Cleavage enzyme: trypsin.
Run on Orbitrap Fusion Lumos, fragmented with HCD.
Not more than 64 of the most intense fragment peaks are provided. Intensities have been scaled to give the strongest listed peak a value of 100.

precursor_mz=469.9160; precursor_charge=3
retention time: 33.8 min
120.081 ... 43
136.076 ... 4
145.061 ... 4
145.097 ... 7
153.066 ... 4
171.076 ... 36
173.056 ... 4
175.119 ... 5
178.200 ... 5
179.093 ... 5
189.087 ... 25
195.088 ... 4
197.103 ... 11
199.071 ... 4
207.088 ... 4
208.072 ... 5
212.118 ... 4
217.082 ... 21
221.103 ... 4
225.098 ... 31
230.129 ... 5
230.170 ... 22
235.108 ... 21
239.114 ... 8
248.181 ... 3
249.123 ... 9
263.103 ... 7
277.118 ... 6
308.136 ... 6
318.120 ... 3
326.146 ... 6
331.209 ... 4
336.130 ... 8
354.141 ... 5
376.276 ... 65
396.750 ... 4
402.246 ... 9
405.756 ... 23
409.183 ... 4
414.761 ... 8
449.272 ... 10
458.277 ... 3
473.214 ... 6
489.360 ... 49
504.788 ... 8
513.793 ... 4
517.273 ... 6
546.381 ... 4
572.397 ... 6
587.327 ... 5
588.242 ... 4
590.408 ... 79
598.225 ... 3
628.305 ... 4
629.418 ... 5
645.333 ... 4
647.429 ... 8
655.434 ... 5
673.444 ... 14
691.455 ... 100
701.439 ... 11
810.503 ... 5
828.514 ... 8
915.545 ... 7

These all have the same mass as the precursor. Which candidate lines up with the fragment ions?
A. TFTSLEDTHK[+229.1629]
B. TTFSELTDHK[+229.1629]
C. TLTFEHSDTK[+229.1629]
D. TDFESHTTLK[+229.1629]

D, sequence TDFESHTTLK[+229.1629]. Matching the b and y ions to the spectrum gives 2 for A, 1 for B, 1 for C and 9 for D.

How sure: 0.99
What each peak is: 691.455: y4, 590.408: y3, 376.276: y1, 489.360: y2, 120.081: immonium F, 225.098: internal SH, 189.087: a2, 405.756: y5-H2O(2+), 230.170: cleaved tag, 235.108: internal DF-CO, 217.082: b2, 673.444: y4-H2O, 197.103: internal SH-CO, 449.272: y6-H2O(2+), 249.123: internal FE-CO, 828.514: y5, 414.761: y5(2+), 239.114: internal HT, 336.130: internal ESH-H2O, 263.103: internal DF, 915.545: y6, 572.397: y3-H2O, 326.146: internal SHT, 308.136: internal SHT-H2O, 277.118: internal FE, 587.327: y8-H2O(2+), 354.141: internal ESH, 810.503: y5-H2O, 221.103: internal HT-H2O, 645.333: y9-NH3(2+), 199.071: b2-H2O, 207.088: internal SH-H2O, 513.793: y7-H2O(2+), 458.277: y6(2+)